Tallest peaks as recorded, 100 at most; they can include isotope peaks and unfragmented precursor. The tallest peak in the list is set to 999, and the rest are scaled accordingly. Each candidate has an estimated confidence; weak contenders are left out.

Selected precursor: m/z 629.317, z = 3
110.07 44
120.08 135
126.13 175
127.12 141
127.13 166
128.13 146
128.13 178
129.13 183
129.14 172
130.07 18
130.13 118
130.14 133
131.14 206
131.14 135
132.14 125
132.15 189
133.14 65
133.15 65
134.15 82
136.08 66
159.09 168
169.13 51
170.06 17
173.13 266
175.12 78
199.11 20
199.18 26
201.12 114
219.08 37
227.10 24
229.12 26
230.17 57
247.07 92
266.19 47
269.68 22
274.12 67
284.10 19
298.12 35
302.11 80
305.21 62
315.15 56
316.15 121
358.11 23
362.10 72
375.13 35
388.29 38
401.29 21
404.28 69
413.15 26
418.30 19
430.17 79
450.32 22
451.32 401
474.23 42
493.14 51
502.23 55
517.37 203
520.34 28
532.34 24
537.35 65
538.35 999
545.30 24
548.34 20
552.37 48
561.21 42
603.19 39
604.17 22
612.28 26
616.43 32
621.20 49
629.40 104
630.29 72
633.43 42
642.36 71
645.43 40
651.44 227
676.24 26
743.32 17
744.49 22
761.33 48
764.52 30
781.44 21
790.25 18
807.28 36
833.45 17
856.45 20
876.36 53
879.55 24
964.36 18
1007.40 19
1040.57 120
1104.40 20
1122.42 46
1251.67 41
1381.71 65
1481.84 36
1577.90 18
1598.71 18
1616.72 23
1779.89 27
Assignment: SLDWQMDMDLLSK(tmtpro) (prob. 99%)
Calculated monoisotopic mass: 1884.9286 Da
Matched intensity: 72%
Backbone bonds with an ion: 10 of 12
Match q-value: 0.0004
Protein: 26S proteasome non-ATPase regulatory subunit 6 (Psmd6, Q6PCT9)
Protein positions: 60-72
Neutral mass: 1884.929 Da
Stretches of unproven order: S1-L2, Q5-M6
Peak assignments: tag reporter = 126.13, tag reporter = 127.12, tag reporter = 127.13, tag reporter = 128.13, tag reporter = 128.13, tag reporter = 129.13, tag reporter = 129.14, tag reporter = 130.13, tag reporter = 130.14, tag reporter = 131.14, tag reporter = 131.14, tag reporter = 132.14, tag reporter = 132.15, tag reporter = 133.14, tag reporter = 133.15, tag reporter = 134.15, immonium W = 159.09, a2 = 173.13, b2 = 201.12, internal MD-CO = 219.08, internal LD = 229.12, internal MD = 247.07, y2^2 = 269.68, internal DW-CO = 274.12, internal DW = 302.11, cleaved tag = 305.21, internal WQ = 315.15, b3 = 316.15, internal DMD = 362.10, internal QMD = 375.13, internal DWQ = 430.17, y1 = 451.32, a4 = 474.23, internal MDMD = 493.14, b4 = 502.23, y2-H2O = 520.34, y2 = 538.35, internal DWQM = 561.21, b5-H2O = 612.28, y3-H2O = 633.43, y3 = 651.44, b6-H2O = 743.32, b6 = 761.33, y4 = 764.52, b7 = 876.36, y5 = 879.55, b8 = 1007.40, b9 = 1122.42

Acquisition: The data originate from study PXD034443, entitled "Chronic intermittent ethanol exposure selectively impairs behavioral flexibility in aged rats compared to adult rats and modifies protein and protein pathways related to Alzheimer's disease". Sample from Rattus norvegicus. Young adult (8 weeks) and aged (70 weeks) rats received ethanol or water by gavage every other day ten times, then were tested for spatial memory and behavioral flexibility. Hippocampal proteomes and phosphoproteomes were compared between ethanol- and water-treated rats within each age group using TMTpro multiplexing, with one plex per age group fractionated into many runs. Experimental condition: material: hippocampus; time: young adult (8 weeks old at start); tmt mix: ethanol gavage and water gavage rats; fraction: 22. Proteolytic enzyme: trypsin. Measurements were performed with Q Exactive HF as the instrument.